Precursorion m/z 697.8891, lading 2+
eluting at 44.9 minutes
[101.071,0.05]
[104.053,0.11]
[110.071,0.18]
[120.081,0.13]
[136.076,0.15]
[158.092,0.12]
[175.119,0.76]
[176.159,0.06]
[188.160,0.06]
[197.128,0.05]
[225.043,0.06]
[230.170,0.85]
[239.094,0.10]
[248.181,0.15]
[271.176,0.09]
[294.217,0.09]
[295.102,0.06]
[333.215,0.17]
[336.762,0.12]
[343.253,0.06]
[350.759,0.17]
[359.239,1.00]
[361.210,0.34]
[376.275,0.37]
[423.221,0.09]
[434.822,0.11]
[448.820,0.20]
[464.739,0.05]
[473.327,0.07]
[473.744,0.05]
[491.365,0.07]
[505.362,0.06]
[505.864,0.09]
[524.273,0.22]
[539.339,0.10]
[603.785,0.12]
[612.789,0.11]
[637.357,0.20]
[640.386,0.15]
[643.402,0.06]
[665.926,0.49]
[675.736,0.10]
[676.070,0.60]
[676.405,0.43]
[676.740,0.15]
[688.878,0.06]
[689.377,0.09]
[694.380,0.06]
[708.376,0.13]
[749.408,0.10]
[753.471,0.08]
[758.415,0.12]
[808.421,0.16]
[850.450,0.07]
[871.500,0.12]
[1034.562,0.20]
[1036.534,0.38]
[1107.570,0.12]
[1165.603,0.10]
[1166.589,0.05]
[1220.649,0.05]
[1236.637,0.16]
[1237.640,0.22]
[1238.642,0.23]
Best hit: [+229.1629]-MYLGNLDALR (0.99)
Elemental formula: C59[13C]4H104N15[15N]O17S; Calculated monoisotopic mass: 1393.7591 Da; Matched intensity: 47%; Bond coverage: 8 of 9; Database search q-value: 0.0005; From protein: GDP-mannose 4,6-dehydratase (gmd, A0A6P1ZKI0); Species: Oceanidesulfovibrio marinus; Stretches of unproven order: L6-D7
Fragment ions: 175.119 = y1 +R; 359.239 = y3 +AL; 758.415 = y7; 871.500 = y8 +L; 1034.562 = y9 +Y; 361.210 = b1 +[+229.1629]-M; 524.273 = b2 +Y; 637.357 = b3 +L; 694.380 = b4 +G; 808.421 = b5 +N; 1036.534 = b7 +LD; 1107.570 = b8 +A; 1220.649 = b9 +L; 158.092 = y1-NH3; 271.176 = y2-NH3; 333.215 = a1; 688.878 = precursor-H2O++; 689.377 = precursor-NH3++; 104.053 = imm M; 136.076 = imm Y; 230.170 = tag ion

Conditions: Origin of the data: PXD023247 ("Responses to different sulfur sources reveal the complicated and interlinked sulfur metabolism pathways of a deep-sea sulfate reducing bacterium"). This one is from Oceanidesulfovibrio marinus. The sample: run type: fraction series; strain: CS1; material: cells. Digestion protease: trypsin. Instrument: Q Exactive Plus, HCD.